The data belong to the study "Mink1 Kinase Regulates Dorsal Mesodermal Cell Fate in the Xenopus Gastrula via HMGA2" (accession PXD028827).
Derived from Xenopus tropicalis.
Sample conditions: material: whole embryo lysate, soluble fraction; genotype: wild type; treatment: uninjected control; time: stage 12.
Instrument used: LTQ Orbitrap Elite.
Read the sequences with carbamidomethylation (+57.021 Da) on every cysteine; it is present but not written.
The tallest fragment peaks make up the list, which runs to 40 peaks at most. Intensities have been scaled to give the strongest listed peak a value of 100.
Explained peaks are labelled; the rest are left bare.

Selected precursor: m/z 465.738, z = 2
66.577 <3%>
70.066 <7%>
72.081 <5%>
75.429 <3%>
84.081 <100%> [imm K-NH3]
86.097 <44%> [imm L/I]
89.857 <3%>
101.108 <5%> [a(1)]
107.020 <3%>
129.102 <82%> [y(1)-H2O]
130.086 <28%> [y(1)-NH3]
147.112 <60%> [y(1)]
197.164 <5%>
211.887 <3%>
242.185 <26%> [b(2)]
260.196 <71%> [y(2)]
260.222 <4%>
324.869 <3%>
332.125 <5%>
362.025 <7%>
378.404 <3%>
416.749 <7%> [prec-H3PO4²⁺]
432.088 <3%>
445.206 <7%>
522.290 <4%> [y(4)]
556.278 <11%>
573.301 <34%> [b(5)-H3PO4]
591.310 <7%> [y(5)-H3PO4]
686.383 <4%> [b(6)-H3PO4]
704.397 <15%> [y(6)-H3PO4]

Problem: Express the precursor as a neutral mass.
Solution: 929.461 Da, calculated as (m/z − 1.00728) × 2.

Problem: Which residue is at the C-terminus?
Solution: K = lysine.

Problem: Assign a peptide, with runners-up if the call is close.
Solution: KLS[+79.9663]FDIK
Reliability: 99%

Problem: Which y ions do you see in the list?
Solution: y1, y2 and y4.

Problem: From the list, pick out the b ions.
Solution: b2.

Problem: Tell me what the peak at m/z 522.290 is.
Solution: The annotation at m/z 522.290 is y(4), which stands for the last 4 residues (FDIK), charge 1+.